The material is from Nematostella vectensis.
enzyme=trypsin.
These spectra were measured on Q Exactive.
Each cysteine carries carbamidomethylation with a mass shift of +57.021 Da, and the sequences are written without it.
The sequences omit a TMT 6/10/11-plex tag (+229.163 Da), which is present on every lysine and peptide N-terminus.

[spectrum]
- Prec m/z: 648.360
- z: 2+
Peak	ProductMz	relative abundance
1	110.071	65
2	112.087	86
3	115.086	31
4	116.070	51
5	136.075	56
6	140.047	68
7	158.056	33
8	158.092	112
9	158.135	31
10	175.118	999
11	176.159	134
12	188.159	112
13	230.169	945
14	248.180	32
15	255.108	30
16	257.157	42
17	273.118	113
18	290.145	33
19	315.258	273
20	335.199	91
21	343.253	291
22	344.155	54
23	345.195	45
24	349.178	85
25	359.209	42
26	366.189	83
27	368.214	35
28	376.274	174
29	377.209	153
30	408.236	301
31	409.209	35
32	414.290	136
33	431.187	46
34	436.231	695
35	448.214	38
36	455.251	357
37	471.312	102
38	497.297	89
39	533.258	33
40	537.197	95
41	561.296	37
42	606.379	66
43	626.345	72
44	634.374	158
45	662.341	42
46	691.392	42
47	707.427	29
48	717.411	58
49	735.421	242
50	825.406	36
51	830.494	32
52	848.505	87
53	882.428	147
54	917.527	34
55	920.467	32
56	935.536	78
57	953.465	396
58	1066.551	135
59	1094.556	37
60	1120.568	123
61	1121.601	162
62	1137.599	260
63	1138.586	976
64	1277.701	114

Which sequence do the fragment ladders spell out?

Since the precursor at m/z 648.360 has charge 2+, its neutral mass is 1294.705 Da.

We read the y series from the C-terminus, starting from water plus a proton (19.018):
y1 175.118: +156.100 = R
y2 290.145: +115.027 = D
y4 448.214: +158.069 = a gap (could be A + S, or G + T, in either order)
y5 561.296: +113.082 = L/I
y6 662.341: +101.045 = T
y7 825.406: +163.065 = Y
y8 882.428: +57.022 = G
y9 953.465: +71.037 = A
Final y -> MH+: 342.25 = L/I with the terminal +229.16

In the b series, reading runs from the N-terminus and begins at a proton (1.007):
b1 343.253: +342.246 = L/I with the terminal +229.16
b2 414.290: +71.037 = A
b3 471.312: +57.022 = G
b4 634.374: +163.062 = Y
b5 735.421: +101.047 = T
b6 848.505: +113.084 = L/I
b7 935.536: +87.031 = S
b 1121.601: +186.065 = a gap (could be W, or A + D, or E + G, in either order)
Final b -> MH+ less water: 156.10 = R

Between the cleavages of b 935.536 and y 290.145, by the precursor mass: 71.04 = A

Result: IAGYTLSADR, 1294.708 Da (calculated). Telling L from I takes more than these masses.

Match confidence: 99%
Matched peaks: {"immonium R-NH3": 112.087, "immonium Y": 136.075, "y1-NH3": 158.092, "y1": 175.118, "intact tag": 230.169, "y2-NH3": 273.118, "y2": 290.145, "a1": 315.258, "b1": 343.253, "y3-NH3": 344.155, "b2": 414.290, "y4-NH3": 431.187, "y4": 448.214, "b3": 471.312, "y5": 561.296, "a4": 606.379, "b4": 634.374, "y6": 662.341, "a5": 707.427, "b5-H2O": 717.411, "b5": 735.421, "y7": 825.406, "b6-H2O": 830.494, "b6": 848.505, "y8": 882.428, "b7-H2O": 917.527, "b7": 935.536, "y9": 953.465, "b9": 1121.601}